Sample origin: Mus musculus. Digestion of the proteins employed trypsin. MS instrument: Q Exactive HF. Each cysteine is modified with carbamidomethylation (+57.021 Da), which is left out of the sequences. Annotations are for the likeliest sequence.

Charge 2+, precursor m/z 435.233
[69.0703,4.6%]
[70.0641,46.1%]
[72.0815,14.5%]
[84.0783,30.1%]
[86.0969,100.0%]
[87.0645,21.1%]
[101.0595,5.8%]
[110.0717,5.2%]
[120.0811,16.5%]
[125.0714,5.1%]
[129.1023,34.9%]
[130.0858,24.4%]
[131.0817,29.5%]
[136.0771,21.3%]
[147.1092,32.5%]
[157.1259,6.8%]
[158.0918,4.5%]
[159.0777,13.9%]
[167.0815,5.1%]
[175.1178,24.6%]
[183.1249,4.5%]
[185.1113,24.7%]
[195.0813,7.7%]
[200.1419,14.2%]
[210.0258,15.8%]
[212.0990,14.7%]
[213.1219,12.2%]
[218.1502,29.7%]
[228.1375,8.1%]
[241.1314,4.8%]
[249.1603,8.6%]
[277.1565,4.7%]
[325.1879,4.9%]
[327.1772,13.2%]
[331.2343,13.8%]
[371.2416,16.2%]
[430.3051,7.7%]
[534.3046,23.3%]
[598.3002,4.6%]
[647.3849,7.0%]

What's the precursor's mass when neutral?
Evaluating 2 × (m/z − 1.00728) gives 868.451 Da.

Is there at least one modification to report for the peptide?
Reportable modification: yes; oxidation on M6.

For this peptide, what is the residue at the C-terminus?
Arginine, symbol R.

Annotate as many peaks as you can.
175.1178 = y1; 598.3002 = y4; 159.0777 = b2; 158.0918 = y1-NH3; 371.2416 = y3-CH4SO; 534.3046 = y4-CH4SO; 647.3849 = y5-CH4SO; 131.0817 = a2; 86.0969 = Imm-L/I; 136.0771 = Imm-Y

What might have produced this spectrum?
SAIYLM[Oxidation]R
Confidence: 90%

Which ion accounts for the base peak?
The peak at m/z 86.0969 is the ion Imm-L/I, which here means the immonium ion of leucine or isoleucine.

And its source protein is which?
T-cell immunomodulatory protein (Itfg1, Q99KW9), residues 286 to 292.

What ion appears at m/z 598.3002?
Peak at m/z 598.3002, assigned y4: the last 4 residues (YLMR), charge 1+.